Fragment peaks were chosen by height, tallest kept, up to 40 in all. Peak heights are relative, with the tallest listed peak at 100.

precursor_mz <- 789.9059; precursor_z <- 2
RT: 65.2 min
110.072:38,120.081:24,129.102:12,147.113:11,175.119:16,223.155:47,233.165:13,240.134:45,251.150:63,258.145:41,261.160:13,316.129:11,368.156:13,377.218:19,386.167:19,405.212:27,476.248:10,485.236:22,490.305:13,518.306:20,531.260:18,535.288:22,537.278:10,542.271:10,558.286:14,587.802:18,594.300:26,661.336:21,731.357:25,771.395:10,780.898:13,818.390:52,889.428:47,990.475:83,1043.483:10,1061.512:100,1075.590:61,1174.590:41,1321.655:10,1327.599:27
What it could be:
* GSLFLATASHGSFQR (99%)
Elemental formula: C70H107N21O21; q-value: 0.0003; From protein: 3'(2'),5'-bisphosphate nucleotidase (A0A0F7SYF3); Location: 241-255; Protein's organism: Phaffia rhodozyma; Stretches of unproven order: G1-L3, S12-Q14
Fragment assignments:
110.072:38 H immonium,120.081:24 F immonium,129.102:12 ?,147.113:11 ?,175.119:16 y1,223.155:47 ?,233.165:13 internal LF-CO,240.134:45 b3-H2O,251.150:63 ?,258.145:41 b3,261.160:13 internal LF,316.129:11 ?,368.156:13 ?,377.218:19 a4,386.167:19 ?,405.212:27 b4,476.248:10 ?,485.236:22 ?,490.305:13 ?,518.306:20 ?,531.260:18 y10²⁺,535.288:22 ?,537.278:10 y4,542.271:10 ?,558.286:14 ?,587.802:18 y11²⁺,594.300:26 y5,661.336:21 y12²⁺,731.357:25 y6,771.395:10 ?,780.898:13 parent-H2O²⁺,818.390:52 y7,889.428:47 y8,990.475:83 y9,1043.483:10 ?,1061.512:100 y10,1075.590:61 ?,1174.590:41 y11,1321.655:10 y12,1327.599:27 ?

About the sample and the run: Species sampled: Phaffia rhodozyma. The study asks how the E3 ubiquitin ligase PTR1 regulates carotenoid, sterol and lipid metabolism in the astaxanthin-producing yeast Xanthophyllomyces dendrorhous. Ubiquitinated peptides from wild-type strain CBS 6938 cells were compared with those from a PTR1-disrupted mutant. Sample conditions: strain: CBS 6938; material: cells; time: 12 h culture; extract: K-ε-GG ubiquitin remnant peptide enrichment. Proteins were proteolysed with trypsin. Run on Q Exactive HF-X, fragmented with HCD.